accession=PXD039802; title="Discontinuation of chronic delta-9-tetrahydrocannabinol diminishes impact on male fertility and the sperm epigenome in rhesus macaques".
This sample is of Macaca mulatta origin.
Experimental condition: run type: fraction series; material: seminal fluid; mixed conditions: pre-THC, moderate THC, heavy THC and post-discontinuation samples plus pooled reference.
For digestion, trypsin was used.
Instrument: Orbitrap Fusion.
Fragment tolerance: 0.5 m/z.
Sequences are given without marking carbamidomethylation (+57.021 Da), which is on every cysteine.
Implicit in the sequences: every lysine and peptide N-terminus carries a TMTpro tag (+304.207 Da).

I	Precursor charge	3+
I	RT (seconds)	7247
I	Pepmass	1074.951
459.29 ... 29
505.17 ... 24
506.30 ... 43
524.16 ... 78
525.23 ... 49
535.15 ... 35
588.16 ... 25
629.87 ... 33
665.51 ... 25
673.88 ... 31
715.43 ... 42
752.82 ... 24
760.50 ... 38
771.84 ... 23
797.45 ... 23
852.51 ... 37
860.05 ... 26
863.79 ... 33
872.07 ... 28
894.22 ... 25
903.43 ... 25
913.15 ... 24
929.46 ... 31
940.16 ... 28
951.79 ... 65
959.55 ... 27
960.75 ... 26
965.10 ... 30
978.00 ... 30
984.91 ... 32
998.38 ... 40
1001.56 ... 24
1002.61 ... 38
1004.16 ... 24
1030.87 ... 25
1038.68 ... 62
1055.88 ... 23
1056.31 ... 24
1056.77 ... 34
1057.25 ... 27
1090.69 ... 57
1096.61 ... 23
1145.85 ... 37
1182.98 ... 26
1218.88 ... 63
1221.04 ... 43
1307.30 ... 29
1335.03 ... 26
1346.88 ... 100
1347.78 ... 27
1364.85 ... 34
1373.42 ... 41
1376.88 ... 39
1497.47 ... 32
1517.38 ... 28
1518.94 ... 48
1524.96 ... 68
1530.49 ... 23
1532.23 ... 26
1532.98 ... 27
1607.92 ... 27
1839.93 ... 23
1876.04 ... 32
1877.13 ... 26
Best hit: ALLIFEVQQPFLFLLWDQQHK isolated at M+1
Confidence: 0.90
PTMs: only the fixed ones
Elemental formula: C144[13C]14H239N31[15N]4O36
Calculated mass: 3220.8298 Da
Bonds covered: 7 of 20
Neutral mass: 3221.831 Da (M+1 peak)
Fragment annotation: 715.43 -> b(4)+; 852.51 -> b(12)++; 959.55 -> y(5)+; 1002.61 -> y(13)++; 1090.69 -> b(7)+; 1145.85 -> y(6)+; 1218.88 -> b(8)+; 1346.88 -> b(9)+; 1347.78 -> b(9)+ 13C; 1518.94 -> y(9)+; 1876.04 -> y(12)+; 1877.13 -> y(12)+ 13C